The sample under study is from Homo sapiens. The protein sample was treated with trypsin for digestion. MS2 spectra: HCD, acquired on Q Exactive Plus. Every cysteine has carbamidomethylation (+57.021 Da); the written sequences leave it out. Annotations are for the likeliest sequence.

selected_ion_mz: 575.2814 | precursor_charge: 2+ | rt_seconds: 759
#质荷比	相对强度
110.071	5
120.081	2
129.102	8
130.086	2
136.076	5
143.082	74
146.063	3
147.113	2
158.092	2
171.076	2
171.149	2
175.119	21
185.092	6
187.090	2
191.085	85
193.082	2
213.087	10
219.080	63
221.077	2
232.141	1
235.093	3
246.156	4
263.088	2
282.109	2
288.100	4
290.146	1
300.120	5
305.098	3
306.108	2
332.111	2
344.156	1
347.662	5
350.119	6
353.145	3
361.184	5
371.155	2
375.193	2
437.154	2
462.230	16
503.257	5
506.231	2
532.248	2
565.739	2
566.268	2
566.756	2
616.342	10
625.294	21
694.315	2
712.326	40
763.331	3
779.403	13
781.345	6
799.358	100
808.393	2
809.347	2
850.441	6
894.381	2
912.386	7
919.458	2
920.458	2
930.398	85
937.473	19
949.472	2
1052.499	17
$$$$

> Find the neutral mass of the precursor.
M = (m/z − 1.00728) × 2 = 1148.548 Da.

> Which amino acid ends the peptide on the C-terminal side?
Arginine (R).

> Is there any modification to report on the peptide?
None.

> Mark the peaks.
175.119 is y1 +R, 246.156 is y2 +A, 503.257 is y4 +QE, 616.342 is y5 +L, 779.403 is y6 +Y, 850.441 is y7 +A, 937.473 is y8 +S, 1052.499 is y9 +D, 213.087 is b2 +PD, 300.120 is b3 +S, 371.155 is b4 +A, 158.092 is y1-NH3, 919.458 is y8-H2O, 282.109 is b3-H2O, 353.145 is b4-H2O, 185.092 is a2, 566.268 is prec-H2O²⁺, 136.076 is imm(Y), 920.458 is y8-H2O 13C

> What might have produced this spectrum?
{"PDSAYLQEAR": 0.99}

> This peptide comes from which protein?
Death domain-associated protein 6 (DAXX, Q9UER7), residues 218 to 227.